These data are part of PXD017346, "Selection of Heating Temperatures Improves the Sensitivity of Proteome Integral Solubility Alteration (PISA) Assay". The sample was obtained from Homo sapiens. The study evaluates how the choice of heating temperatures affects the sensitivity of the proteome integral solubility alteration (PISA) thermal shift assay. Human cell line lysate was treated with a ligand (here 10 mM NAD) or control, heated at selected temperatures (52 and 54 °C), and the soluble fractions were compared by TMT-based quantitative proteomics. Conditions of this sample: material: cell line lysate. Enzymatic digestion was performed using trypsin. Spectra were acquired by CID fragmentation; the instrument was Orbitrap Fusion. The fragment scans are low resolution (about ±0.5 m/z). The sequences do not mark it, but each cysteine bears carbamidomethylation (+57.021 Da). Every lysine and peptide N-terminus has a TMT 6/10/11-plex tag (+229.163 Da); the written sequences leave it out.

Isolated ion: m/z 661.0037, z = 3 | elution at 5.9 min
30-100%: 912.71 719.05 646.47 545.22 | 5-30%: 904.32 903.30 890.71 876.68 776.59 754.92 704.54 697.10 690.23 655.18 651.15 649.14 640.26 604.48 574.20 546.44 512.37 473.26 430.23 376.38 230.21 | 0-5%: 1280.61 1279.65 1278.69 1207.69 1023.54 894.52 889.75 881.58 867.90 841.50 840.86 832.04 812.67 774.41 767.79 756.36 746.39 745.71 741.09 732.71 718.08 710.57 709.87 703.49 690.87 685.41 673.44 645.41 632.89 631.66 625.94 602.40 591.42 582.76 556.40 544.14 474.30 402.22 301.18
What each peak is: no ion series assigned
Interpretation: no confident match
Precursor neutral mass: 1979.989 Da